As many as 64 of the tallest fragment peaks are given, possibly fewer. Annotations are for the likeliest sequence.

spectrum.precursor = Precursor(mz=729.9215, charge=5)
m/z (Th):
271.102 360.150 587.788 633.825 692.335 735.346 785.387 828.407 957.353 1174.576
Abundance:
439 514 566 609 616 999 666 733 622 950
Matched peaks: [(1174.576, "y11"), (587.788, "y11++"), (735.346, "y14++"), (828.407, "y16++"), (271.102, "b4-H2O"), (360.150, "internal-SGSQ")]
Peptide candidates:
1. GSSGSQVTNSEGHSEDSDTQSVSAHGQAGPHQQSHK [60%]

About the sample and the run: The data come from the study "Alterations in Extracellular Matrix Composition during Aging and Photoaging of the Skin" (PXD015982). The sample was taken from Homo sapiens. Conditions of this sample: material: skin, inner arm (sun-protected). Digest: trypsin. The mass spectrometer used for acquisition was LTQ Orbitrap Velos.